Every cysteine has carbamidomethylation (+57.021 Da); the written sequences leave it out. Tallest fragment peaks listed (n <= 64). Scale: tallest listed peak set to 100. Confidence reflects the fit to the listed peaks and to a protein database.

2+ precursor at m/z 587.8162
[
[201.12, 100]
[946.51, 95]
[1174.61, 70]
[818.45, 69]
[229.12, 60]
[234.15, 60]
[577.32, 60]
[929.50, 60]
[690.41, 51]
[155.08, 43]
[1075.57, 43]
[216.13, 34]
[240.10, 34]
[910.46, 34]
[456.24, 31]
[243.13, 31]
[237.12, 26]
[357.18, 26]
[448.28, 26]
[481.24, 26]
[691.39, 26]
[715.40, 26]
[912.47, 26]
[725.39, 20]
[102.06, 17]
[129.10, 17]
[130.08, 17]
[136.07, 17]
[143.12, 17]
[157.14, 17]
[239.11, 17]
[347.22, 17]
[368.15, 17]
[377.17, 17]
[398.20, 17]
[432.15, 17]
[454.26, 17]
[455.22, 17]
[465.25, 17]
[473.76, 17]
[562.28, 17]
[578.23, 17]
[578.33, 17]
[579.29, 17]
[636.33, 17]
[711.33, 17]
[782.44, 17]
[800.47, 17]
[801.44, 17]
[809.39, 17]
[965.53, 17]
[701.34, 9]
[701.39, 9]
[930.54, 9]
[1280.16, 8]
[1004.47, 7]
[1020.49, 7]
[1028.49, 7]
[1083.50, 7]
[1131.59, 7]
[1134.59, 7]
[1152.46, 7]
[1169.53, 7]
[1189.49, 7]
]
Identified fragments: immonium E at 102.06, a(2) at 201.12, y(2)-H2O at 216.13, b(2) at 229.12, y(2) at 234.15, internal-LE at 243.13, y(3) at 347.22, b(3) at 357.18, y(4) at 448.28, y(8)-NH3++ at 465.25, y(8)++ at 473.76, y(5) at 577.32, y(6) at 690.41, y(7)-NH3 at 801.44, y(7) at 818.45, y(8)-NH3 at 929.50, y(8) at 946.51, y(9) at 1075.57
Top hit: VEQQLETLSK
Confidence: confident
Modifications: none; Theoretical neutral mass: 1173.6241 Da; Bond coverage: 8 of 9; Protein: Uncharacterized protein LOC101492008 (LOC101492008, A0A1S2YKW2); Protein positions: 374-383; Taxon: Cicer arietinum; Order not shown by the fragments: S9-K10

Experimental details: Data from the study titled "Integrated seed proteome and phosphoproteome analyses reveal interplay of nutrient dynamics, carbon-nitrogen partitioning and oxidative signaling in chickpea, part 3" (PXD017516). The sample derives from Cicer arietinum. Proteins were proteolysed with trypsin. Tandem mass spectra were obtained on TripleTOF 6600.